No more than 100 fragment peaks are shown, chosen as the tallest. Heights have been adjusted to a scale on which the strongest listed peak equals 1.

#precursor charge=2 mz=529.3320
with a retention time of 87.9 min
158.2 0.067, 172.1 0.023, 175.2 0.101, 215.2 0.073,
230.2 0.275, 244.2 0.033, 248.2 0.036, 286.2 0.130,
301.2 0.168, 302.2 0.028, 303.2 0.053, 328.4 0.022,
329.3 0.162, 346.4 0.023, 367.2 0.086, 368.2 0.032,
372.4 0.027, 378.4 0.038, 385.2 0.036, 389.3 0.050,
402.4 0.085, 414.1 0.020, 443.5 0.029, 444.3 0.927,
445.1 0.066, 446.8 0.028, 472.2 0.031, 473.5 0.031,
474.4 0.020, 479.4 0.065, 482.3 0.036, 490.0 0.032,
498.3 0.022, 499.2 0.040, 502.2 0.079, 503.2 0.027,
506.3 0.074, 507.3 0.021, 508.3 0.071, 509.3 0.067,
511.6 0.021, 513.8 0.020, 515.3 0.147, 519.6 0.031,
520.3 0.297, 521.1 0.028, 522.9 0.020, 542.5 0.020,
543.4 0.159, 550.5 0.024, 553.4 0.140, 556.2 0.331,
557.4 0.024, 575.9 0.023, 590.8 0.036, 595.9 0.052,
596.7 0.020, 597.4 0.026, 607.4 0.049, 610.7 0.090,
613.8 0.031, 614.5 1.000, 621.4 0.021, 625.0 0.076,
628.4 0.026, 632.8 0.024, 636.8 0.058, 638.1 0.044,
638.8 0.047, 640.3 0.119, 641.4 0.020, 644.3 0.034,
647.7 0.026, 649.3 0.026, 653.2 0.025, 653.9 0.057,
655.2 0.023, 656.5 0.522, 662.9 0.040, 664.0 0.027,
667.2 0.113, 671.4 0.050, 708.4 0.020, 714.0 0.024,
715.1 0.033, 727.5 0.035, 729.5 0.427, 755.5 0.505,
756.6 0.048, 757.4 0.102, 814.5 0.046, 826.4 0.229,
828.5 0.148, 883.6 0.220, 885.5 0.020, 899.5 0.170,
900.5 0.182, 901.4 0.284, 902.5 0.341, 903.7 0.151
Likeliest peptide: [+229.1629]-VDVLVAGR, almost certain, 99%
Modifications: a TMT 6/10/11-plex tag on the N-terminus | Intensity explained: 53% | Bond coverage: 7 of 7 | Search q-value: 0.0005 | Protein match: Clathrin heavy chain (PAPYR_10260, A0ABQ8U846) | Protein's organism: Paratrimastix pyriformis
Peak annotations: [(158.2, "y1-NH3"), (175.2, "y1"), (215.2, "y2-NH3"), (286.2, "y3-NH3"), (301.2, "a1"), (303.2, "y3"), (329.3, "b1"), (402.4, "y4"), (444.3, "b2"), (445.1, "b2 13C"), (498.3, "y5-NH3"), (515.3, "y5 or a3"), (520.3, "p-H2O 2+"), (543.4, "b3"), (597.4, "y6-NH3"), (614.5, "y6"), (656.5, "b4"), (729.5, "y7"), (755.5, "b5"), (756.6, "b5 13C"), (826.4, "b6"), (883.6, "b7")]

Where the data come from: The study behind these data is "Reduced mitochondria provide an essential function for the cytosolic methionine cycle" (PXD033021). The sample under study is from Paratrimastix pyriformis. The sample: material: cells; tmt channels: differential centrifugation subcellular fractions (LOPIT). Digestion of the proteins employed trypsin. MS2 spectra: CID, acquired on Orbitrap Fusion. Fragment masses are of low resolution, good to about 0.5 m/z.